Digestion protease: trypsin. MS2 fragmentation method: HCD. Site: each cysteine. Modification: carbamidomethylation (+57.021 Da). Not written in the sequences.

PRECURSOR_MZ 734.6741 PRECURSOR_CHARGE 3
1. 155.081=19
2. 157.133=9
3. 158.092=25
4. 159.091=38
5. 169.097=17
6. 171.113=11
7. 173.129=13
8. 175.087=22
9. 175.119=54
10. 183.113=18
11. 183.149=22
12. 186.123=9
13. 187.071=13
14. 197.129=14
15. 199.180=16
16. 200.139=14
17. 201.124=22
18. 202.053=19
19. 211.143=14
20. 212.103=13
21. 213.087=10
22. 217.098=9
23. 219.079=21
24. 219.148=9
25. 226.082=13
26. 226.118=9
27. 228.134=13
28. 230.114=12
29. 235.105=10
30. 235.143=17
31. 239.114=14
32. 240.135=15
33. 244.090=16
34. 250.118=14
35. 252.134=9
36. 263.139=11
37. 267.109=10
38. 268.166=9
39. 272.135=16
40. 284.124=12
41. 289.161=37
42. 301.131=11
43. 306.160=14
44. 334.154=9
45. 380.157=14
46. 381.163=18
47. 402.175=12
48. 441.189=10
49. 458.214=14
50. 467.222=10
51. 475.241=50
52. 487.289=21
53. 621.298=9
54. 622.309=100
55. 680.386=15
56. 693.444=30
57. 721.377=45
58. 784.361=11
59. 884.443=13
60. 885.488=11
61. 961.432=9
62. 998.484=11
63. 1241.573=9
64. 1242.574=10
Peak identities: y1 +R = 175.119, y3 +GG = 289.161, y4 +W = 475.241, y5 +F = 622.309, y6 +V = 721.377, y7 +Y = 884.443, y8 +N = 998.484, y11 +GGE = 1241.573, b2 +AM(ox) = 219.079, y1-NH3 = 158.092, y3-NH3 = 272.135, y4-NH3 = 458.214, b2-CH4SO = 155.081, b3-CH4SO = 284.124, b6-CH4SO = 621.298, b7-CH4SO = 784.361, internal LG = 171.113, internal VT-CO = 173.129, internal VT-H2O = 183.113, internal GE = 187.071, internal VT = 201.124, internal LGG = 228.134, internal YV-CO = 235.143, internal TH = 239.114, internal YV = 263.139, internal HY = 301.131, internal FW-CO = 306.160, internal FW = 334.154, internal THY = 402.175, internal EVTH = 467.222, W immonium = 159.091, y11 iso1 = 1242.574
Best match: AM(ox)EVTHYLGGENYVFWGGR
Match probability: 0.99
Modifications: oxidation on M2 | Elemental formula: C100H140N26O29S | Calculated mass: 2201.0000 Da | Error: +0.2 ppm | Explained intensity: 61% | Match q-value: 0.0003 | Observed mass: 2201.000 Da | Order not fixed by the main ion series: A1-M2, E3-L8, G9-E11